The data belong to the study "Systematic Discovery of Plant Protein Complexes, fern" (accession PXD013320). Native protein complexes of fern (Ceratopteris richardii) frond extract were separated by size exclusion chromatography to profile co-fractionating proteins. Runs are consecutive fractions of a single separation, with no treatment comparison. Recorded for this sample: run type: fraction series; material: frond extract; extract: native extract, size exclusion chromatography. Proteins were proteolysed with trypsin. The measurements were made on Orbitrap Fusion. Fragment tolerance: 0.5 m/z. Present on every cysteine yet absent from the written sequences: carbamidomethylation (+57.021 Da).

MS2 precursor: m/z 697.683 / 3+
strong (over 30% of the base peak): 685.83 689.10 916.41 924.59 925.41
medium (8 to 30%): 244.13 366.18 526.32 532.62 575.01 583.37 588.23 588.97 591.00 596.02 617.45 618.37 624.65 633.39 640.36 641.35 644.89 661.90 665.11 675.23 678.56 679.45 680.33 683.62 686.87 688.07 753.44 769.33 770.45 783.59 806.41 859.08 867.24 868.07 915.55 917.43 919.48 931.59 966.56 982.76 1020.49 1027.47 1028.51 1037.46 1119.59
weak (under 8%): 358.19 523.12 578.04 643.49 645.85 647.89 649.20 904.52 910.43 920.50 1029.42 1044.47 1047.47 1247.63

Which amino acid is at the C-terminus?
K (lysine).

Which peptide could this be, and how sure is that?
KTPNAYMLQQFENPANPK (0.99)

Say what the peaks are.
b16++ at 924.59 | y8 at 916.41 | y7 at 769.33 | y6 at 640.36 | y9-NH3 at 1027.47 | b11++ at 661.90 | y5 at 526.32 | b13++ at 783.59 | b16-H2O++ at 915.55 | b6 at 675.23 | b8 at 919.48 | b7 at 806.41 | y2 at 244.13 | y6 M+1 at 641.35 | b10++ at 588.23 | y16++ at 931.59 | y7 M+1 at 770.45 | y8 M+1 at 917.43 | y11++ at 643.49 | b8 M+1 at 920.50 | b9 at 1047.47 | y9 at 1044.47 | y3 at 358.19